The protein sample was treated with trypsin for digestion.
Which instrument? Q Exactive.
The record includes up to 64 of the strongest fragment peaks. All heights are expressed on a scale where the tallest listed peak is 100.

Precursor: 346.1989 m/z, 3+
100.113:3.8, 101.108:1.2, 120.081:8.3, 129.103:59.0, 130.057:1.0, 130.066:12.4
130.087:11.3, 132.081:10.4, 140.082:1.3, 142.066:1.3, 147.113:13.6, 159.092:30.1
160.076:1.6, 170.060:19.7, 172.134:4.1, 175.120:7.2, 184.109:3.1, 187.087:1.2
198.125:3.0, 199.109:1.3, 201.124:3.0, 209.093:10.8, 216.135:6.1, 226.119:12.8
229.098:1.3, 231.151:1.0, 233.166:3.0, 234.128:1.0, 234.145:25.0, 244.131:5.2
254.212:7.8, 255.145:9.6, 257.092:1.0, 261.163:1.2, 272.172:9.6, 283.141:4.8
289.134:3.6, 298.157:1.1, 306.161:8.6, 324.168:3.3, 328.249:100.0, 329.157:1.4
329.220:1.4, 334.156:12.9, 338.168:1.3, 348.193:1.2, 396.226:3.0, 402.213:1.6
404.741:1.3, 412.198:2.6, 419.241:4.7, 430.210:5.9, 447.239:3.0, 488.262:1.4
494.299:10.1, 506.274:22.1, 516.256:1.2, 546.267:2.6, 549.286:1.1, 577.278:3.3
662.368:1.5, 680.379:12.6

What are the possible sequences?
IDKWFLSK
How sure: 0.99

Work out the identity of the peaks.
m/z 101.108: Imm-K
m/z 120.081: Imm-F
m/z 129.103: y1-H2O
m/z 130.087: y1-NH3
m/z 147.113: y1
m/z 159.092: Imm-W
m/z 201.124: a2
m/z 216.135: y2-H2O
m/z 234.145: y2
m/z 329.220: a3
m/z 348.193: internal FLS
m/z 396.226: y6-NH3++
m/z 404.741: y6++
m/z 430.210: internal DKW
m/z 447.239: internal WFL
m/z 494.299: y4
m/z 577.278: internal DKWF
m/z 662.368: y5-H2O
m/z 680.379: y5